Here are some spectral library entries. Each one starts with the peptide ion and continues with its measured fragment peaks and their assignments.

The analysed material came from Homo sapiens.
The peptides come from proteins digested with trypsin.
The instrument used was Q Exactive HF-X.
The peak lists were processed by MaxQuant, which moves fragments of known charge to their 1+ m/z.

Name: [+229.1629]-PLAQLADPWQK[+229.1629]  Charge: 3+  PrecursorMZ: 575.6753
(101.071, 93) [immonium Q]; (102.055, 22); (110.071, 97); (120.081, 201); (125.071, 150); (132.081, 24); (136.076, 93); (157.134, 21) [internal LA-CO]
(159.092, 240) [immonium W]; (170.060, 79); (173.150, 34); (175.119, 63); (176.160, 24); (185.093, 61) [internal DP-CO]; (185.129, 32) [internal LA]; (188.160, 26)
(195.088, 35); (196.061, 37); (197.129, 21); (200.103, 28) [internal AQ]; (213.088, 38) [internal DP]; (230.171, 746) [cleaved tag]; (248.181, 75); (256.145, 220) [internal PW-CO]
(284.140, 219) [internal PW]; (298.120, 23); (300.156, 31) [internal LAD]; (305.142, 37); (313.244, 37); (315.146, 22) [internal WQ]; (343.255, 21); (376.277, 948) [y1]
(386.260, 21); (394.238, 59) [y4(2+)]; (412.200, 30) [internal PWQ]; (412.313, 116) [a2]; (440.308, 415) [b2]; (463.309, 34); (473.329, 23); (483.350, 51) [a3]
(486.326, 56) [y2-H2O]; (487.309, 253) [y2-NH3]; (489.360, 43); (504.336, 809) [y2]; (511.346, 705) [b3]; (528.372, 165); (558.382, 24); (584.398, 82)
(611.410, 110) [a4]; (639.404, 999) [b4]; (655.377, 24); (656.361, 69); (673.388, 64) [y3-NH3]; (689.369, 23); (690.415, 376) [y3]; (724.494, 45) [a5]
(752.489, 217) [b5]; (770.442, 30) [y4-NH3]; (787.469, 152) [y4]; (788.471, 246); (823.526, 103) [b6]; (938.554, 148) [b7]; (939.557, 230); (1152.608, 21)
Confidence in the match: 99%